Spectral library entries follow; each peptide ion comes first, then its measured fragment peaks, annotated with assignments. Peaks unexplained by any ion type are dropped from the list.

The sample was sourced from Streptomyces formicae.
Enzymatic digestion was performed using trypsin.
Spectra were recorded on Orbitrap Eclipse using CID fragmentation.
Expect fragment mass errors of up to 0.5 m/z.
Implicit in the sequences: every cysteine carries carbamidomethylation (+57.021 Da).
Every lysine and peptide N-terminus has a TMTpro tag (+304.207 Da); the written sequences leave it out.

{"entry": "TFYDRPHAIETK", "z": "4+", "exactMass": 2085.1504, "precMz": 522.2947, "mz_values": [451.3,452.3,469.3,512.4,546.0,552.4,611.3,647.0,663.5,681.4,682.3,703.4,767.9], "intensity_values": [100,4,34,58,21,27,17,57,13,21,5,18,10], "label": ["y1","y1 iso1","b9^3","b10^3 or y10^3","b11^3","y2","b7^2","b8^2","y3-H2O","y3","y3 iso1","b9^2","b10^2 or y10^2"]}
Est. probability: 99%

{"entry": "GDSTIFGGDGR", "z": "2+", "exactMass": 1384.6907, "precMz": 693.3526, "mz_values": [232.1,444.2,461.2,477.2,478.2,564.3,591.3,608.3,665.3,684.3,760.4,778.4,909.5,910.3,925.5,982.5,1024.4,1039.5,1154.6,1155.5,1211.5,1212.5], "intensity_values": [27,3,5,34,2,2,3,6,6,21,2,16,49,7,14,6,3,3,100,10,7,4], "label": ["y2","y5-NH3","y5","b2","b2 iso1","b3","y6-NH3","y6","b4","precursor-H2O^2","b5-H2O","b5","y9","y9 iso1","b6","b7","y10","b8","b9","b9 iso1","b10","b10 iso1"]}
Est. probability: 99%

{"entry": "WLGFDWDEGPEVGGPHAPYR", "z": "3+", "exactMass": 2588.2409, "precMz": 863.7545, "mz_values": [427.7,435.2,477.3,491.3,506.3,590.4,604.4,618.8,661.3,683.3,740.5,797.4,798.4,808.5,809.8,833.8,854.4,855.4,923.5,924.4,953.5,1033.4,1042.4,1078.0,1082.5,1109.5,1110.5,1179.5,1180.5,1208.0,1224.6,1225.5,1236.6,1237.5,1353.6,1354.5,1365.6,1410.6,1411.6,1636.7,1735.8], "intensity_values": [11,60,17,18,36,42,18,45,8,29,29,24,7,21,7,34,100,28,77,18,22,13,51,85,7,26,10,36,14,14,60,20,30,16,61,19,13,40,20,7,8], "label": ["y8^2","y3","y9^2","b1","y4","y11^2","b2","y12^2","b3","y13^2","y6","y7","y7 iso1","b4","b11-H2O^2","y15^2","y8","y8 iso1","b5","b5 iso1","y9","b16-H2O^2","b16^2","b17^2","y10","b6","b6 iso1","y11","y11 iso1","b19^2","b7","b7 iso1","y12","y12 iso1","b8","b8 iso1","y13","b9","b9 iso1","b11","b12"]}
Est. probability: 99%